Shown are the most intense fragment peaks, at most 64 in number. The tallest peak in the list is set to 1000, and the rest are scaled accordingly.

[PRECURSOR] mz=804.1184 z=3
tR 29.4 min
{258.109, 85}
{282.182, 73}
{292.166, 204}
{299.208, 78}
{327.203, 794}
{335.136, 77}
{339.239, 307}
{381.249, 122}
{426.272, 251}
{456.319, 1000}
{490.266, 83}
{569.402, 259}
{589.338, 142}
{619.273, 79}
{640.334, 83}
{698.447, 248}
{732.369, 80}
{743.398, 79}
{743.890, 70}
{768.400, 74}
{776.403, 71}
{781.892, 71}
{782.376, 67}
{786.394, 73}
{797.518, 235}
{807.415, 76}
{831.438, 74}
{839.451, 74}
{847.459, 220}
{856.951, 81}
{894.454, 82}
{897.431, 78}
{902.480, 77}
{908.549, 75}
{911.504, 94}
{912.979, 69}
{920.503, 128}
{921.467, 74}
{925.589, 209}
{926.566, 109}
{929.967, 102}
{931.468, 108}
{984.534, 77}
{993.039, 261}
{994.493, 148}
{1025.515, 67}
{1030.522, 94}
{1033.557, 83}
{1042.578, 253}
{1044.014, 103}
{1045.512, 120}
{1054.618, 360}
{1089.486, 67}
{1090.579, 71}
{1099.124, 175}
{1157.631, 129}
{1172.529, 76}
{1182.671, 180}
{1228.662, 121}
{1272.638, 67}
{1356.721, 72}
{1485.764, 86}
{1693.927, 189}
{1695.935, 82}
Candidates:
* VNIVYKPATGNAQEQVELPLKV, probability 99%
Formula: C109H180N28O33
Precursor mass error: +2.7 ppm
Matched intensity: 71%
Backbone bonds with an ion: 13 of 21
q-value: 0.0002
From protein: Type VI secretion system-associated protein (MXAN_4807, Q1D305)
Observed mass: 2409.333 Da
What each peak is:
258.109,internal QE
292.166,internal YK
299.208,a3
327.203,b3
339.239,internal PLK
426.272,b4
456.319,y4
490.266,internal NIVY
569.402,y5
589.338,b5
698.447,y6
743.398,b14 2+
797.518,y7
807.415,b15 2+
847.459,y16 2+
856.951,b16 2+
908.549,y8-NH3
911.504,y17 2+
921.467,b17 2+
925.589,y8
984.534,y18-NH3 2+
993.039,y18 2+
1033.557,y19-H2O 2+
1042.578,y19 2+
1054.618,y9
1099.124,y20 2+
1157.631,b11
1182.671,y10
1228.662,b12
1356.721,b13
1485.764,b14
1693.927,y16

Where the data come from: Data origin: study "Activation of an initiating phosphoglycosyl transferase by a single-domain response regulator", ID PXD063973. Species of origin: Myxococcus xanthus DK 1622. Sample details: strain: DK1622 background; material: cells. Proteolysis: trypsin. The spectra come from Orbitrap Exploris 480, and fragmentation was by HCD.